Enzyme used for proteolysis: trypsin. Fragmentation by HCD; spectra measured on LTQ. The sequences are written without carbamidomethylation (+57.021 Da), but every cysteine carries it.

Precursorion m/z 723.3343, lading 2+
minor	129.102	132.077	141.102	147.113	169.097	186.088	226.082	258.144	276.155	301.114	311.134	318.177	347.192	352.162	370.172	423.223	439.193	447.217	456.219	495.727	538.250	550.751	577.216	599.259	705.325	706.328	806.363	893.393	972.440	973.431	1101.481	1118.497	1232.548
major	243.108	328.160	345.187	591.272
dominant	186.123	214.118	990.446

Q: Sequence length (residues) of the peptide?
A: The peptide has 14 residues.

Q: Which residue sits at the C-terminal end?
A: The residue is lysine (K).

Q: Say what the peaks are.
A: {"y1 +K": 147.113, "y3 +GN": 318.177, "y4 +E": 447.217, "y6 +GS": 591.272, "y8 +SQ": 806.363, "y9 +S": 893.393, "y10 +P": 990.446, "y10 2+": 495.727, "y11 +Q": 1118.497, "y12 +N": 1232.548, "b2 +NV": 214.118, "b3 +N": 328.160, "b4 +Q": 456.219, "y1-H2O": 129.102, "y10-H2O": 972.440, "y11-NH3": 1101.481, "y11-H2O 2+": 550.751, "b3-NH3": 311.134, "b4-NH3": 439.193, "a2": 186.123, "int QG": 186.088, "int NQ": 243.108, "int EGN": 301.114}

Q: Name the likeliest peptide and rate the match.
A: NVNQPSSQGSEGNK - 0.99

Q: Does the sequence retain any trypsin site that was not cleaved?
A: No.

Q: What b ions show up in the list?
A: b2, b3 and b4.

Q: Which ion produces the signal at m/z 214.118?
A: The peak at m/z 214.118 is the ion b2, which here means the first 2 residues (NV), charge 1+.